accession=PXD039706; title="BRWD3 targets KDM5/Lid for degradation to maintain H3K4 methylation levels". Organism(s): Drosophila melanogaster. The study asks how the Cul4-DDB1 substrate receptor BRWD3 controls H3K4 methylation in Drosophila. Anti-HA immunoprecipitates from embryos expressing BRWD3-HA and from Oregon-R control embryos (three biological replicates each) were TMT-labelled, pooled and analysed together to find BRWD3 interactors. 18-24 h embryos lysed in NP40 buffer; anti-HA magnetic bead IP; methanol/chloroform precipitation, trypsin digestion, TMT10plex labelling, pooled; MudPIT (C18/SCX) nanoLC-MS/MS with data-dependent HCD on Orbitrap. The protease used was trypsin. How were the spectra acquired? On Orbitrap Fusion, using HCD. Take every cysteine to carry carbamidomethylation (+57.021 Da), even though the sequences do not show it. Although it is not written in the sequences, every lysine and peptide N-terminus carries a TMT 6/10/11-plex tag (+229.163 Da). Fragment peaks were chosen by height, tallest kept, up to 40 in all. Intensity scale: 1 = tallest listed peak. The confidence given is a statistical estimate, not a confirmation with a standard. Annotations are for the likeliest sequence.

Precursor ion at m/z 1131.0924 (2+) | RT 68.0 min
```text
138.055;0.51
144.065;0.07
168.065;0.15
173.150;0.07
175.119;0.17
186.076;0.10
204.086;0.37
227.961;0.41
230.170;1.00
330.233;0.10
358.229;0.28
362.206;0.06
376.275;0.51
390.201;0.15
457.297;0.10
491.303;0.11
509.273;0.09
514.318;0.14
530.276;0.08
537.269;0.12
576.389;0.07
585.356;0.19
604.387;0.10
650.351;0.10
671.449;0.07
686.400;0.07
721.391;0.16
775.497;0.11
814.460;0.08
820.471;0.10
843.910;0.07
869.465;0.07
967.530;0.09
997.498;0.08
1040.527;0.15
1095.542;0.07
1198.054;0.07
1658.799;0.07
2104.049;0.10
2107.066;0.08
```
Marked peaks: y1 +K 376.275 | y2 +D 491.303 | y3 +L 604.387 | y6 +FSE 967.530 | b1 +Q 358.229 | b2 +V 457.297 | b3 +G 514.318 | b4 +A 585.356 | b5 +T 686.400 | b7 +GA 814.460 | y13-18 1658.799 | a1 330.233 | tag ion 230.170
ID: QVGATGAYTSEFSELDK
Confidence: high
Modified residues: only the fixed ones; Formula: C94[13C]8H159N21[15N]2O34; Theoretical neutral mass: 2260.1629 Da; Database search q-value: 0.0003; Source protein: Laminin subunit beta-1 (LanB1, P11046); Neutral mass: 2260.170 Da